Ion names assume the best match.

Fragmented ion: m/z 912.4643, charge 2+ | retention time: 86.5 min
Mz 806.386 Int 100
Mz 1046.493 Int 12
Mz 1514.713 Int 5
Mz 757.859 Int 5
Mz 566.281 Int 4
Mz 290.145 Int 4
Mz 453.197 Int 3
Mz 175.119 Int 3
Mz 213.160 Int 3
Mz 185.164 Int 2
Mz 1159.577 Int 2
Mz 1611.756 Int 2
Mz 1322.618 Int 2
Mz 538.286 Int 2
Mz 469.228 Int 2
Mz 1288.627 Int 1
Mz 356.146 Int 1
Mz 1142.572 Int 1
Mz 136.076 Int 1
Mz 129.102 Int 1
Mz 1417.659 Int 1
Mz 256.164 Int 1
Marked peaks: {"y1": 175.119, "y2": 290.145, "y9": 1046.493, "y10": 1159.577, "y11": 1288.627, "y12": 1417.659, "y13": 1514.713, "y13++": 757.859, "y14": 1611.756, "y14++": 806.386, "b2": 213.160, "a2": 185.164, "int PEE": 356.146, "int PPEE": 453.197, "int PEEL": 469.228, "int PPEEL": 566.281}
Match: VLPPEELPLC[Carbamidomethyl]ALSDDR, 0.99
Theoretical neutral mass: 1822.9135 Da
Intensity explained: 95%
Neutral mass: 1822.914 Da

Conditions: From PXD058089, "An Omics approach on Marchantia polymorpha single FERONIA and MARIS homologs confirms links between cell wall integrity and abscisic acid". Organism(s): Marchantia polymorpha. Sample conditions: run type: fraction series; material: thallus with rhizoids; pooled conditions: Tak-1, Tak-2, Mpfer-1, Mpmri-1; extract: strong cation exchange fractionation; fraction: SCX fraction 5. enzyme=trypsin. Instrument: Q Exactive Plus (fragmentation by HCD).